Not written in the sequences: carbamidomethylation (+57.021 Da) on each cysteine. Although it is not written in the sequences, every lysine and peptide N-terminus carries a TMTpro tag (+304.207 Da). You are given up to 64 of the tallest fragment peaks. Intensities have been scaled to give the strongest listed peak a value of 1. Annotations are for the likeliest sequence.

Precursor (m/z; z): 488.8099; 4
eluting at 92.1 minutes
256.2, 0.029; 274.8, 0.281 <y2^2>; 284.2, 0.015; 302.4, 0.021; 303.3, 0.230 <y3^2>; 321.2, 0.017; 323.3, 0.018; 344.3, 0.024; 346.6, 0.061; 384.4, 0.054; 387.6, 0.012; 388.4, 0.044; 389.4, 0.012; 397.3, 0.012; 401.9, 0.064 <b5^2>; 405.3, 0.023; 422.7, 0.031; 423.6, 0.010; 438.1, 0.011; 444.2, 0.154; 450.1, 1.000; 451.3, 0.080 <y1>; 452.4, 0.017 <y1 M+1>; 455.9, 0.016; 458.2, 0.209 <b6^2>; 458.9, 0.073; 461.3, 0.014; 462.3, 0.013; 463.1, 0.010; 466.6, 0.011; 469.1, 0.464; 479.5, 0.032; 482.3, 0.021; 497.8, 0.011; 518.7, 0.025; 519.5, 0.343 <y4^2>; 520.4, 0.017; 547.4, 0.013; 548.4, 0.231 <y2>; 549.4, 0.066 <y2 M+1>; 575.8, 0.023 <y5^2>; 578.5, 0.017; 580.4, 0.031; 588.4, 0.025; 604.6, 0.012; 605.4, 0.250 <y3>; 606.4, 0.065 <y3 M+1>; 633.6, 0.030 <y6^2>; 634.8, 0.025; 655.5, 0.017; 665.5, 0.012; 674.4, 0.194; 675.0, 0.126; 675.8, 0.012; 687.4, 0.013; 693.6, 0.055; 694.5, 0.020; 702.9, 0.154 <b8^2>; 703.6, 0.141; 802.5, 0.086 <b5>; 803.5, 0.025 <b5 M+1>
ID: GPEVDIKGPK
Conf.: low
Other candidates: APDVDIKGPK [very low]
Precursor neutral mass: 1951.210 Da

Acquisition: The origin of the sample is Homo sapiens. Sample details: strain: HEK293A; material: cells; extract: streptavidin pulldown of biotinylated proteins; multiplexed conditions: Galphaq(Q209L)-TurboID, Galphaq(wild type)-TurboID, TurboID-CaaX control. Proteolytic enzyme: trypsin. The fragmentation method was CID, and the measurements were made on Orbitrap Fusion. Fragments were measured at unit resolution, so match them within 0.5 m/z.